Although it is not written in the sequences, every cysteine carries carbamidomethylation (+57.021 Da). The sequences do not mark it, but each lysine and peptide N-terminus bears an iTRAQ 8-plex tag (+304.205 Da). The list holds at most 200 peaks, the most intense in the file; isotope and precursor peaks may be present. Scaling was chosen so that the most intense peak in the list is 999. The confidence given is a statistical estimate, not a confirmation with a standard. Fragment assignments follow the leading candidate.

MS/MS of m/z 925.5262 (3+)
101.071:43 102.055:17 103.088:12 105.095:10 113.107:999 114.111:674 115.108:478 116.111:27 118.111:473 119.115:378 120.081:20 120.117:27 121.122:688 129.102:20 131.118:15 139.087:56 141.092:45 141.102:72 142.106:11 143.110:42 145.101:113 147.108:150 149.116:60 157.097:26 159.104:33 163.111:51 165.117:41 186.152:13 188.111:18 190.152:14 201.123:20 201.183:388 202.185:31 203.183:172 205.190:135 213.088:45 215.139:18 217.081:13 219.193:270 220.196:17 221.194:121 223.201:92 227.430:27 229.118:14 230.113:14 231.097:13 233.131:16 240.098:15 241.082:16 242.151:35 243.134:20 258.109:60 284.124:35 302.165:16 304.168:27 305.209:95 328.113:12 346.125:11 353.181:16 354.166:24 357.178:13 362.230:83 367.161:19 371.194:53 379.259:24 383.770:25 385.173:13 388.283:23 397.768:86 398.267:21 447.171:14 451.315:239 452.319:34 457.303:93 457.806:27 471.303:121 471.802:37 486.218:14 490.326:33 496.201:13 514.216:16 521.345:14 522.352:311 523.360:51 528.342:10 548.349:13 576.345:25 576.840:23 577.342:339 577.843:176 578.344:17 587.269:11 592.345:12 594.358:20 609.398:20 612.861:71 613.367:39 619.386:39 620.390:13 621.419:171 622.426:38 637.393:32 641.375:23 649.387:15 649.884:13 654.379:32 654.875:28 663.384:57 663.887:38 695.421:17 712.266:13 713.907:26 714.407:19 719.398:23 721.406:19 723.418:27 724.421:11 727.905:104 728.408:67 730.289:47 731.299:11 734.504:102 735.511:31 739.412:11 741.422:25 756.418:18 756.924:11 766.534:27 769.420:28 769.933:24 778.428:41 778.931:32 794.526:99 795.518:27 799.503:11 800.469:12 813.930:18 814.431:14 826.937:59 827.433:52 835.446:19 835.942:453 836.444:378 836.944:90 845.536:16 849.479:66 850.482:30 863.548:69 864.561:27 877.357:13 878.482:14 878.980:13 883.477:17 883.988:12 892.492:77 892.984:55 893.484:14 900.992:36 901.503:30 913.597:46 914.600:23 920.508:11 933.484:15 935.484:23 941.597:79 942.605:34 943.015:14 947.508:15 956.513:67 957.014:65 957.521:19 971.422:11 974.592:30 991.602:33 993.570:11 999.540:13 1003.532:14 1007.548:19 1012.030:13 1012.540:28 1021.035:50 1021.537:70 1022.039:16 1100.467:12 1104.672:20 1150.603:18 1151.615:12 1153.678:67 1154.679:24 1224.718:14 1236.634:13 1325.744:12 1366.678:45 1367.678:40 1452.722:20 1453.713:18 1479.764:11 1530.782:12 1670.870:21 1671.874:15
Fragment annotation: y1+ at 451.315; y2+ at 522.352; y3+ at 621.419; y4+ at 734.504; y5+ at 863.548; y6+ at 991.602; b1+ at 362.230; b2+ at 794.526; b2++ at 397.768; b3+ at 941.597; b3++ at 471.303; b5+ at 1153.678; b5++ at 577.342; b6+ at 1224.718; b6++ at 612.861; b7++ at 663.384; b8++ at 727.905; b9++ at 778.428; b10+ at 1670.870; b10++ at 835.942; b11++ at 892.492; b12++ at 956.513; b13++ at 1021.035; y5-H2O+ at 845.536; b7-H2O++ at 654.379; b8-NH3++ at 719.398; b9-H2O++ at 769.420; b10-H2O++ at 826.937; b11-H2O++ at 883.477; b12-H2O++ at 947.508; b13-H2O++ at 1012.030; a2+ at 766.534; a3+ at 913.597; internal DL-CO at 201.123; internal PD at 213.088; internal EL-CO at 215.139; internal TD at 217.081; internal DL at 229.118; internal QE-CO at 230.113; internal TE at 231.097; internal QE-H2O at 240.098; internal LQ at 242.151; internal EL at 243.134; internal QE at 258.109; internal PDA at 284.124; internal ETD-H2O at 328.113; internal ETD at 346.125; internal LQE-H2O at 353.181; internal DLQ at 357.178; internal LQE at 371.194; internal PDAT at 385.173; internal TETD at 447.171; internal DLQE at 486.218; immonium Q at 101.071; immonium E at 102.055; cleaved tag at 305.209; reporter ion at 113.107; reporter ion at 114.111; reporter ion at 115.108; reporter ion at 116.111; reporter ion at 118.111; reporter ion at 119.115; reporter ion at 120.117; reporter ion at 121.122; b2++ isotope at 398.267; y1+ isotope at 452.319; b3++ isotope at 471.802; y2+ isotope at 523.360; b5++ isotope at 577.843; b5++ 2nd isotope at 578.344; b6++ isotope at 613.367; y3+ isotope at 622.426; b7-H2O++ isotope at 654.875; b7++ isotope at 663.887; b8++ isotope at 728.408; y4+ isotope at 735.511; b9++ isotope at 778.931; b10-H2O++ isotope at 827.433; b10++ isotope at 836.444; b10++ 2nd isotope at 836.944; a3+ isotope at 914.600; b3+ isotope at 942.605; b12++ isotope at 957.014; b12++ 2nd isotope at 957.521; b13-H2O++ isotope at 1012.540; b13++ isotope at 1021.537; b13++ 2nd isotope at 1022.039; b5+ isotope at 1154.679; b10+ isotope at 1671.874
Peptide: GKFPDATETDLQELVAK (99%)
Calculated monoisotopic mass: 2773.5630 Da
Share of listed intensity explained: 70%
Bonds covered: 15 of 16
Precursor neutral mass: 2773.557 Da
Stretches of unproven order: P4-D5

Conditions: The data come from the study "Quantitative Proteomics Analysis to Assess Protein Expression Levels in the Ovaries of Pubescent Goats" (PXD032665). Species sampled: Capra hircus. The sample: strain: Anhui white goat; material: ovary; itraq mix: prepubertal and pubertal ovaries. Cleaved with trypsin. Instrument = Q Exactive HF.